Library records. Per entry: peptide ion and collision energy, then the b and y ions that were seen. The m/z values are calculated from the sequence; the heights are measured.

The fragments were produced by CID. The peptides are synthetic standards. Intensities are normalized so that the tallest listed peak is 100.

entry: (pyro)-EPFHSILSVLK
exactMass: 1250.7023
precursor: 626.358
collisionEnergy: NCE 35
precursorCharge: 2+
mz: [209.092,260.197,359.265,446.297,447.229,448.782,493.219,522.316,553.306,559.381,580.251,672.465,693.336,759.497,806.420,893.452,896.556,992.520,1043.625,1105.604]
intensity: [2.00,18.99,7.00,32.01,9.00,34.01,34.01,37.99,2.00,30.00,23.00,28.00,23.00,100.00,43.99,12.00,7.00,15.00,6.00,34.01]
annotation: ["b_2","y_2","y_3","y_4","b_8²⁺","y_8²⁺","b_4","y_9²⁺","b_10²⁺","y_5","b_5","y_6","b_6","y_7","b_7","b_8","y_8","b_9","y_9","b_10"]

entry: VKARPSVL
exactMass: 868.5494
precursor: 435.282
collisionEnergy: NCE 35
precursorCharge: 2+
mz: [132.102,228.171,231.170,299.208,320.200,369.735,385.748,415.255,455.309,571.356,639.394,642.393,738.462,770.488]
intensity: [2.00,12.00,2.00,1.00,2.00,41.99,40.99,10.00,11.00,6.00,4.00,100.00,12.00,2.00]
annotation: ["y_1","b_2","y_2","b_3","b_6²⁺","b_7²⁺","y_7²⁺","y_4","b_4","y_5","b_6","y_6","b_7","y_7"]

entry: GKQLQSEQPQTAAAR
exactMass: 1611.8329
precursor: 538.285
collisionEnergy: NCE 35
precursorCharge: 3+
mz: [186.124,246.156,309.172,314.182,317.193,321.682,357.698,386.203,388.230,421.728,427.266,450.233,486.249,489.278,498.759,529.765,555.325,562.788,593.794,613.312,617.337,642.357,648.831,650.336,684.349,714.389,719.868,771.400,778.413,842.448,899.458,971.490]
intensity: [4.00,3.00,2.00,5.00,8.00,2.00,100.00,10.00,14.00,14.00,14.00,45.00,23.00,38.99,8.00,33.01,28.00,8.00,10.00,11.00,7.00,5.00,3.00,5.00,6.00,83.98,3.00,14.00,5.00,3.00,50.00,1.00]
annotation: ["b_2","y_2","y_6²⁺","b_3","y_3","b_6²⁺","y_7²⁺","b_7²⁺","y_4","y_8²⁺","b_4","b_8²⁺","y_9²⁺","y_5","b_9²⁺","y_10²⁺","b_5","b_10²⁺","y_11²⁺","b_11²⁺","y_6","b_6","b_12²⁺","y_12²⁺","b_13²⁺","y_7","b_14²⁺","b_7","y_14²⁺","y_8","b_8","y_9"]

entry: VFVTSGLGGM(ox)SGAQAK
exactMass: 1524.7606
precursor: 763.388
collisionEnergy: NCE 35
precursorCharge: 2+
mz: [218.150,247.144,346.213,417.246,447.260,474.267,496.745,534.292,540.261,561.299,591.314,640.319,704.398,708.334,713.853,818.441,822.377,935.461,965.476,992.483,1052.508,1079.515,1109.530,1180.563,1279.631,1308.625,1379.662]
intensity: [1.00,7.00,11.00,7.00,5.00,11.00,2.00,4.00,3.00,18.01,24.00,32.01,30.00,8.00,3.00,3.00,100.00,17.00,9.00,39.99,5.00,29.00,4.00,36.01,5.00,13.00,10.00]
annotation: ["y_2","b_2","b_3","y_4","b_4","y_5","y_11²⁺","b_5","y_12²⁺","y_6","b_6","y_14²⁺","b_7","y_7","y_15²⁺","b_9","y_9","y_10","b_10","y_11","b_11","y_12","b_12","y_13","y_14","b_14","b_15"]

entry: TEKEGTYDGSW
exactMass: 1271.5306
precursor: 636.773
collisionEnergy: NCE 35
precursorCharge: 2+
mz: [205.097,231.098,292.129,349.151,359.193,405.187,462.701,464.178,488.235,491.212,521.727,534.728,545.257,586.249,627.241,646.304,728.289,785.310,809.368,914.353,924.395,981.416,1042.448,1068.448,1171.490]
intensity: [23.00,22.00,14.00,7.00,7.00,1.00,1.00,15.00,20.00,1.00,4.00,12.00,11.00,5.00,100.00,11.00,9.00,15.00,23.00,31.01,34.01,15.00,87.99,75.98,2.00]
annotation: ["y_1","b_2","y_2","y_3","b_3","b_7²⁺","b_8²⁺","y_4","b_4","b_9²⁺","y_9²⁺","b_10²⁺","b_5","y_10²⁺","y_5","b_6","y_6","y_7","b_7","y_8","b_8","b_9","y_9","b_10","y_10"]

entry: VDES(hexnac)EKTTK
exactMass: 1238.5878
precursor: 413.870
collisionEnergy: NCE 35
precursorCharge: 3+
mz: [147.113,215.103,344.145,349.208,448.732,477.303,496.725,513.253,570.767]
intensity: [2.00,12.00,2.00,2.00,8.00,4.00,1.00,66.02,100.00]
annotation: ["y_1","b_2","b_3","y_3","y_6²⁺","y_4","b_7²⁺","y_7²⁺","y_8²⁺"]

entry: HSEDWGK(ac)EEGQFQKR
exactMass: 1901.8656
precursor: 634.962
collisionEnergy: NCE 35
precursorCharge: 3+
mz: [225.098,289.674,303.214,353.703,354.141,356.638,382.214,431.272,441.691,446.735,469.168,506.212,511.257,570.733,578.341,596.309,599.244,624.820,655.247,663.273,706.399,712.269,717.860,736.807,763.421,775.373,839.895,864.884,882.374,883.411,892.464,1011.417,1021.506,1140.459,1197.481,1248.633,1325.539,1472.608]
intensity: [5.00,1.00,5.00,2.00,3.00,3.00,24.00,8.00,3.00,20.00,15.00,4.00,8.00,7.00,17.00,8.00,9.00,35.01,6.00,1.00,7.00,8.00,75.98,7.00,26.00,8.00,52.98,7.00,18.01,100.00,13.00,13.00,15.00,8.00,1.00,2.00,2.00,1.00]
annotation: ["b_2","y_4²⁺","y_2","y_5²⁺","b_3","b_6²⁺","y_6²⁺","y_3","b_7²⁺","y_7²⁺","b_4","b_8²⁺","y_8²⁺","b_9²⁺","y_4","y_9²⁺","b_10²⁺","y_10²⁺","b_5","b_11²⁺","y_5","b_6","y_11²⁺","b_12²⁺","y_6","y_12²⁺","y_13²⁺","b_14²⁺","b_7","y_14²⁺","y_7","b_8","y_8","b_9","b_10","y_10","b_11","b_12"]

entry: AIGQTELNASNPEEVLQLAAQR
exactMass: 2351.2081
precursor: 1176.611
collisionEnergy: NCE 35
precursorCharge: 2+
mz: [374.215,445.252,558.336,600.299,686.394,713.383,799.478,827.426,898.463,985.495,1027.589,1056.040,1084.551,1099.538,1156.632,1253.685,1325.633,1367.728,1454.760,1525.797,1553.744,1639.840,1666.828,1752.924,1794.887,1881.966,1907.971,1979.008,1983.014]
intensity: [12.00,20.00,18.01,2.00,23.00,6.00,35.01,4.00,29.00,6.00,12.00,1.00,10.00,18.99,2.00,100.00,3.00,34.01,41.99,24.00,8.00,23.00,6.00,10.00,6.00,4.00,8.00,7.00,2.00]
annotation: ["y_3","y_4","y_5","b_6","y_6","b_7","y_7","b_8","b_9","b_10","y_9","y_19²⁺","y_20²⁺","b_11","y_10","y_11","b_13","y_12","y_13","y_14","b_15","y_15","b_16","y_16","b_17","y_17","b_18","b_19","y_18"]

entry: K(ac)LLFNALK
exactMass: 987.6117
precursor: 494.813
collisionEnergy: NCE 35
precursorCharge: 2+
mz: [147.113,260.197,284.197,331.234,397.281,445.277,544.349,592.345,658.392,705.429,729.429,818.513,842.513]
intensity: [1.00,3.00,31.01,3.00,27.00,9.00,3.00,40.99,2.00,100.00,4.00,5.00,4.00]
annotation: ["y_1","y_2","b_2","y_3","b_3","y_4","b_4","y_5","b_5","y_6","b_6","y_7","b_7"]

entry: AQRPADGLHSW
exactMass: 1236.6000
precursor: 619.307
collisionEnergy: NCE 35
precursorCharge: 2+
mz: [205.097,292.129,356.204,357.664,405.217,429.188,473.746,517.262,519.759,524.294,542.272,583.789,599.294,639.321,696.342,714.321,809.426,882.410,946.485,1033.517,1038.512]
intensity: [2.74,13.70,10.96,1.37,1.37,16.44,80.81,100.00,4.11,5.48,2.74,4.11,35.62,60.25,4.11,4.11,54.79,10.96,23.29,1.37,1.37]
annotation: ["y_1","y_2","b_3","y_6²⁺","b_8²⁺","y_3","b_9²⁺","b_10²⁺","y_9²⁺","b_5","y_4","y_10²⁺","y_5","b_6","b_7","y_6","b_8","y_8","b_9","b_10","y_9"]

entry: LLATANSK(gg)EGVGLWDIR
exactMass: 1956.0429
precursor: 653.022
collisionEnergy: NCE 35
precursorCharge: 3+
mz: [227.175,288.203,298.213,351.700,399.260,403.230,429.745,457.259,458.256,470.297,521.780,522.777,550.291,584.340,589.309,599.825,628.336,643.846,671.372,684.878,687.362,702.393,744.384,759.415,777.917,779.902,830.426,835.431,858.483,865.945,891.973,913.510,915.505,922.487,1042.553,1044.547,1198.643]
intensity: [13.00,20.00,6.00,1.00,4.00,7.00,1.00,1.00,2.00,4.00,3.00,4.00,2.00,5.00,31.01,16.00,6.00,15.00,3.00,9.00,6.00,9.00,15.00,43.99,4.00,24.00,24.00,18.99,13.00,100.00,3.00,3.00,6.00,8.00,2.00,2.00,1.00]
annotation: ["b_2","y_2","b_3","y_5²⁺","b_4","y_3","y_7²⁺","b_8²⁺","y_8²⁺","b_5","b_9²⁺","y_9²⁺","b_10²⁺","b_6","y_4","b_11²⁺","b_12²⁺","y_10²⁺","b_7","b_13²⁺","y_11²⁺","y_5","y_12²⁺","y_6","b_14²⁺","y_13²⁺","y_14²⁺","b_15²⁺","y_7","y_15²⁺","b_16²⁺","b_8","y_8","y_16²⁺","b_9","y_9","b_11"]

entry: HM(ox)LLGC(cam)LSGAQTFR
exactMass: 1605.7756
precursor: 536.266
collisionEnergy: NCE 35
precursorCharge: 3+
mz: [175.119,256.138,276.150,284.649,285.102,311.669,322.187,340.180,364.665,383.696,421.207,423.235,440.238,464.723,493.233,511.270,520.253,528.752,548.764,551.294,568.291,592.781,605.306,622.331,643.305,661.848,679.352,716.839,728.322,766.384,841.406,879.468,928.438,985.459,1056.496]
intensity: [1.92,1.92,5.77,1.92,3.85,5.77,32.69,13.46,15.38,51.90,96.14,38.45,23.07,100.00,28.86,13.46,26.93,76.90,1.92,48.07,7.69,34.62,5.77,30.76,63.48,17.31,84.62,23.07,36.55,69.24,40.38,5.77,11.54,5.77,1.92]
annotation: ["y_1","b_4²⁺","y_4²⁺","b_5²⁺","b_2","y_5²⁺","y_2","y_6²⁺","b_6²⁺","y_7²⁺","b_7²⁺","y_3","y_8²⁺","b_8²⁺","b_9²⁺","b_4","y_9²⁺","b_10²⁺","y_10²⁺","y_4","b_5","b_11²⁺","y_11²⁺","y_5","b_12²⁺","y_12²⁺","y_6","b_13²⁺","b_6","y_7","b_7","y_8","b_8","b_9","b_10"]

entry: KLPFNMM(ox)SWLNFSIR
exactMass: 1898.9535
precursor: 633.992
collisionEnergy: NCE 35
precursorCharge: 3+
mz: [242.186,243.657,261.655,288.203,300.679,318.677,339.239,366.199,375.235,439.717,468.259,483.233,486.307,511.775,522.303,576.272,585.292,600.350,636.346,650.812,689.836,707.834,731.391,749.430,763.370,781.368,806.886,829.895,863.428,878.426,886.437,935.510,965.458,1022.542,1151.538,1264.622]
intensity: [17.00,9.00,4.00,11.00,1.00,7.00,3.00,7.00,46.00,11.00,21.00,10.00,8.00,9.00,50.98,75.98,21.00,23.00,3.00,9.00,35.01,7.00,14.00,81.01,36.01,6.00,8.00,100.00,37.01,17.00,11.00,8.00,11.00,17.00,10.00,4.00]
annotation: ["b_2","b_4²⁺","y_4²⁺","y_2","b_5²⁺","y_5²⁺","b_3","b_6²⁺","y_3","b_7²⁺","y_7²⁺","b_8²⁺","b_4","y_8²⁺","y_4","b_9²⁺","y_9²⁺","b_5","y_5","y_10²⁺","b_11²⁺","y_11²⁺","b_6","y_6","b_12²⁺","y_12²⁺","b_13²⁺","y_13²⁺","b_14²⁺","b_7","y_14²⁺","y_7","b_8","y_8","b_9","b_10"]